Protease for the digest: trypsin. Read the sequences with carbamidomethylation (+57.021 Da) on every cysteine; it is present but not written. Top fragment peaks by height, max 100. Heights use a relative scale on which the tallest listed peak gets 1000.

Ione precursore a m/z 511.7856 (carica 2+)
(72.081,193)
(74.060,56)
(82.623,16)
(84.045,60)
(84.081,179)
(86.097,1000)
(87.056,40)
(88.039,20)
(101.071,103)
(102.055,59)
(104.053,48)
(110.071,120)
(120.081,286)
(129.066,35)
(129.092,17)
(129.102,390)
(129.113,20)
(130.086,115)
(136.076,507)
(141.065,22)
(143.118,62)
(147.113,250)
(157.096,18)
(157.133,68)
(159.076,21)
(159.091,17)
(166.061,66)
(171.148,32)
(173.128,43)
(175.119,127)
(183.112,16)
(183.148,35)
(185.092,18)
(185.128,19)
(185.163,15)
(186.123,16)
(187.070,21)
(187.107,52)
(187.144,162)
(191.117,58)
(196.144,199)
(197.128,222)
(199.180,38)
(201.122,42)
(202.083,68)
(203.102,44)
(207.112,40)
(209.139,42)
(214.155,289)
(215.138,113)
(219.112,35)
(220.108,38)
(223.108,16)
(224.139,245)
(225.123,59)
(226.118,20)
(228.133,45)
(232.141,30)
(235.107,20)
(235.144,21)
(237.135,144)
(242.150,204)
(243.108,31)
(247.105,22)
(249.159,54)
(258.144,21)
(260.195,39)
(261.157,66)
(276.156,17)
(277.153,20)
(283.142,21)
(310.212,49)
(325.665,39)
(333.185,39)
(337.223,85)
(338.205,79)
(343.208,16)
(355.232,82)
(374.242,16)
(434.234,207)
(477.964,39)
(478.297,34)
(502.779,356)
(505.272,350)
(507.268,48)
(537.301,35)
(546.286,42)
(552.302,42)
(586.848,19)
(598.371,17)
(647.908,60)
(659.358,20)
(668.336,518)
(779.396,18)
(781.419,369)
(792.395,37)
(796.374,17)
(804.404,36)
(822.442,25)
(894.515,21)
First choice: QLIYATTGR, 0.99
Mods: none
Calculated mass: 1021.5556 Da
Explained intensity: 54%
Backbone bonds with an ion: 7 of 8
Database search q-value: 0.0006
Peak annotations: 74.06 (T immonium), 84.05 (Q-NH3 immonium), 86.10 (L/I immonium), 101.07 (a1), 129.11 (R immonium), 136.08 (Y immonium), 141.07 (internal-TG-H2O), 159.08 (internal-TG), 175.12 (y1), 185.09 (internal-TT-H2O), 203.10 (internal-TT), 207.11 (internal-YA-CO), 214.16 (a2), 224.14 (b2-H2O), 225.12 (b2-NH3), 232.14 (y2), 235.11 (internal-YA), 242.15 (b2), 249.16 (internal-IY-CO), 277.15 (internal-IY), 325.67 (y6-H2O 2+), 333.19 (y3), 337.22 (b3-H2O), 338.21 (b3-NH3), 355.23 (b3), 434.23 (y4), 502.78 (precursor-H2O 2+), 505.27 (y5), 668.34 (y6), 781.42 (y7)